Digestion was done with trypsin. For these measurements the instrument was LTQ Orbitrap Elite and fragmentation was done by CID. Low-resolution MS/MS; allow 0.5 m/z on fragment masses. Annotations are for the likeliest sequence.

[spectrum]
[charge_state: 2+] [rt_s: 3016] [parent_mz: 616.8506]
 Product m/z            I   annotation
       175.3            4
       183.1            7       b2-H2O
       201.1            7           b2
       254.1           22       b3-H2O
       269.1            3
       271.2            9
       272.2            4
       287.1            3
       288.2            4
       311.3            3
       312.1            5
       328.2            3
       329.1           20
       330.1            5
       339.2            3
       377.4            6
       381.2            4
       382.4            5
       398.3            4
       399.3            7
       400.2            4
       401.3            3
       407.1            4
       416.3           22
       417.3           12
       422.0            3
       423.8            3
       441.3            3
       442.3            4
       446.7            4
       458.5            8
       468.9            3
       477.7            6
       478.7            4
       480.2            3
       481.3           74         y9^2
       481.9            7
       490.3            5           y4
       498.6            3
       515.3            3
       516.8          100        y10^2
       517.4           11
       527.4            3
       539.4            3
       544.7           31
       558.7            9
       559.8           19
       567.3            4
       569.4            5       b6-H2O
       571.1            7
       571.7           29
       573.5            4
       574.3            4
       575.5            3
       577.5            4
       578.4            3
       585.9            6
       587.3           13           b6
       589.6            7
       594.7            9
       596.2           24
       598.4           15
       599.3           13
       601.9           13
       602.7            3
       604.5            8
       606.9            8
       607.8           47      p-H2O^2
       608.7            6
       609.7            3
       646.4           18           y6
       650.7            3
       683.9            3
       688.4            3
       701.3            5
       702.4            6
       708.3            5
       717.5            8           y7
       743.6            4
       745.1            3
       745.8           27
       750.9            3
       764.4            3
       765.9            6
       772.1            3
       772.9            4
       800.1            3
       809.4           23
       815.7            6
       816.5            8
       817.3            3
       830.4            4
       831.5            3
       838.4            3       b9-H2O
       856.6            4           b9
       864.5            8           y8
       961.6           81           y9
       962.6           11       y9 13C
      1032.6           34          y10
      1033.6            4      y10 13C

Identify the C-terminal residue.
K (lysine).

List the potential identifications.
VTAPFAGVITEK
Conf.: almost certain
Other possibilities: none

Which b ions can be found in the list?
b2, b6 and b9.

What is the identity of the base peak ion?
m/z: 516.8 | Ion: y10^2 | Description: the last 10 residues (APFAGVITEK), charge 2+

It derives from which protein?
Efflux transporter periplasmic adaptor subunit (BAE27_14425, A0A1E7YJA6), residues 176 to 187.

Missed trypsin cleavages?
No, none.